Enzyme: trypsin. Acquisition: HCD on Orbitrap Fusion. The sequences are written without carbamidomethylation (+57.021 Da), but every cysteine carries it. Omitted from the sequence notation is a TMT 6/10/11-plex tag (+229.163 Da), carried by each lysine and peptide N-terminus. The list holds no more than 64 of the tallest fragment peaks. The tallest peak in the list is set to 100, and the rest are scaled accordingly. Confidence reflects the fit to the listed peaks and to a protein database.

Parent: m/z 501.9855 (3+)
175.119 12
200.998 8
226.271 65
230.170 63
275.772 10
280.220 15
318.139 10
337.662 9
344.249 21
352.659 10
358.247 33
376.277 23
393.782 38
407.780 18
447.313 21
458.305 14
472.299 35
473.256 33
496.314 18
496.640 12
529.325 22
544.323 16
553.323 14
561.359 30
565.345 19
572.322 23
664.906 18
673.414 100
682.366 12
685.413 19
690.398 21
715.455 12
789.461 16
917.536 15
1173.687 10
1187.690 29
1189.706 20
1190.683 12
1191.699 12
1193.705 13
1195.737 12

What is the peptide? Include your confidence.
KQVENAK, confident, 99%

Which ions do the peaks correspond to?
230.170 tag ion | 358.247 b2²⁺ | 376.277 y1 | 407.780 b3²⁺ | 447.313 y2 | 472.299 b4²⁺ | 496.314 precursor-NH3³⁺ | 529.325 b5²⁺ | 544.323 y3-NH3 | 561.359 y3 | 690.398 y4 | 789.461 y5 | 917.536 y6

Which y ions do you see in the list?
y1, y2, y3, y4, y5 and y6.

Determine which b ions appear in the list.
b2, b3, b4 and b5.

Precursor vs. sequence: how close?
Theoretical m/z 501.9869; mass error -2.8 ppm.